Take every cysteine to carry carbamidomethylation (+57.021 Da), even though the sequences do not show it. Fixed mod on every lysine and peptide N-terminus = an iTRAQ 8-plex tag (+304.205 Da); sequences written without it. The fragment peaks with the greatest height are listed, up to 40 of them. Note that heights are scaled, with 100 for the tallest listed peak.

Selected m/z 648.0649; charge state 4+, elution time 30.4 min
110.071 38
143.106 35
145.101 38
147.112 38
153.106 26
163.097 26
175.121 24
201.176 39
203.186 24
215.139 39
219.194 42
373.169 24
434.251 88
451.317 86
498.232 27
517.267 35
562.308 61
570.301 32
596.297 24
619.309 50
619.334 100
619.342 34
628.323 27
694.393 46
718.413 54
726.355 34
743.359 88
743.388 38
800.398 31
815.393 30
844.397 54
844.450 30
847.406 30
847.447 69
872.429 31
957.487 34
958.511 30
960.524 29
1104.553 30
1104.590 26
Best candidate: EQGVEIVDSSHFITPENVER
Assignment confidence: very high
PTMs: only the fixed ones | Matched intensity: 52% | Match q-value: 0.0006 | Protein: beta-aspartyl-peptidase (Ahy_A01g000250, A0A445EJN1) | Precursor neutral mass: 2588.230 Da
Explained peaks:
110.071 38 imm H
143.106 35 ?
145.101 38 ?
147.112 38 ?
153.106 26 ?
163.097 26 ?
175.121 24 y1
201.176 39 ?
203.186 24 ?
215.139 39 int. IT
219.194 42 ?
373.169 24 ?
434.251 88 b1
451.317 86 ?
498.232 27 ?
517.267 35 y4
562.308 61 b2
570.301 32 ?
596.297 24 ?
619.309 50 ?
619.334 100 b3
619.342 34 ?
628.323 27 ?
694.393 46 ?
718.413 54 b4
726.355 34 y6-NH3
743.359 88 y6
743.388 38 b11++
800.398 31 ?
815.393 30 y14++
844.397 54 y7
844.450 30 ?
847.406 30 ?
847.447 69 b5
872.429 31 ?
957.487 34 y8
958.511 30 ?
960.524 29 b6
1104.553 30 y9
1104.590 26 ?

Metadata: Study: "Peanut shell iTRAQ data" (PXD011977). The material is from Arachis hypogaea. Experimental condition: run type: fraction series; material: shell; extract: high-pH reversed-phase peptide fraction; itraq channels: mixed treatment conditions. Peptides were produced with trypsin as the protease. The instrument in this experiment was TripleTOF 5600.